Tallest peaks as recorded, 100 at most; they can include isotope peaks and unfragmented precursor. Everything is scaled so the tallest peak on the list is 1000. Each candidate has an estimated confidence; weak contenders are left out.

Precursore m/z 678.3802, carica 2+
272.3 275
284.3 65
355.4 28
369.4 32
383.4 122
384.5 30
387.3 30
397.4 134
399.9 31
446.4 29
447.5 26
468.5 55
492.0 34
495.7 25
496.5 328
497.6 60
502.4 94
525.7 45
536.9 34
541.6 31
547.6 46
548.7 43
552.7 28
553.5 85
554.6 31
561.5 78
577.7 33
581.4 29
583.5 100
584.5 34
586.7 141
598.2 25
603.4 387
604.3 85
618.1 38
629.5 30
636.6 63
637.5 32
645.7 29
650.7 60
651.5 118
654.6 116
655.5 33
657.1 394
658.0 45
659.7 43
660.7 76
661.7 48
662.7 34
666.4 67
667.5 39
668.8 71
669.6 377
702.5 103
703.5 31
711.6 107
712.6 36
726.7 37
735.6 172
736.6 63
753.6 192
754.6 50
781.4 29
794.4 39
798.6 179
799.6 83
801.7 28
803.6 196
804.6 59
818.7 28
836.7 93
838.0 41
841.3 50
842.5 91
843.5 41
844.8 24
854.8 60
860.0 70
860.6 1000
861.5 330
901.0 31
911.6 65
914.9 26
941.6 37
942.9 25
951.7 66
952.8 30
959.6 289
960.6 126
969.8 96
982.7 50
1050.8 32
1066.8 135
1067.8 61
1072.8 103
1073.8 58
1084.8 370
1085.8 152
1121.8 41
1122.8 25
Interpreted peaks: y8 at 860.6, y5 at 603.4, prec-H2O++ at 669.6, b11 at 1084.8, y8 M+1 at 861.5, b5 at 496.5, y9 at 959.6, y2 at 272.3, y7 at 803.6, b8 at 753.6, b8-H2O at 735.6, b11 M+1 at 1085.8, y11++ at 586.7, b11-H2O at 1066.8, b4 at 397.4, y9 M+1 at 960.6, b7 at 654.6, y6 at 702.5, y10 at 1072.8, b10 at 969.8, y4 at 502.4, b9-H2O at 836.7, y8-H2O at 842.5, b6 at 553.5, y5 M+1 at 604.3, b10-H2O at 951.7, b3 at 284.3, b8-H2O M+1 at 736.6, b7-H2O at 636.6, b11-H2O M+1 at 1067.8, b9 at 854.8, b5 M+1 at 497.6, y7 M+1 at 804.6, y10 M+1 at 1073.8, a5 at 468.5, b8 M+1 at 754.6, y9-H2O at 941.6, b7 M+1 at 655.5, b7-H2O M+1 at 637.5, b6 M+1 at 554.6, y6 M+1 at 703.5, y3 at 387.3, b10-H2O M+1 at 952.8
Proposed sequence: IAVLVGTVTDDPR
Match confidence: high, 99%
Mods: none | Molecular formula: C59H102N16O20 | Theoretical neutral mass: 1354.7456 Da | Mass error: +0.2 ppm | Residues whose order the peaks leave open: I1-A2, P12-R13

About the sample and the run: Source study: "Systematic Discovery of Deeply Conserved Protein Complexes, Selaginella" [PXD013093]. organism=Selaginella moellendorffii. Experimental condition: run type: fraction series; material: green tissue; extract: native protein extract, size exclusion chromatography; fraction: SEC fraction 12. Enzymatic digestion was performed using trypsin. Acquisition instrument: Orbitrap Fusion Lumos. Low-resolution MS/MS; allow 0.5 m/z on fragment masses.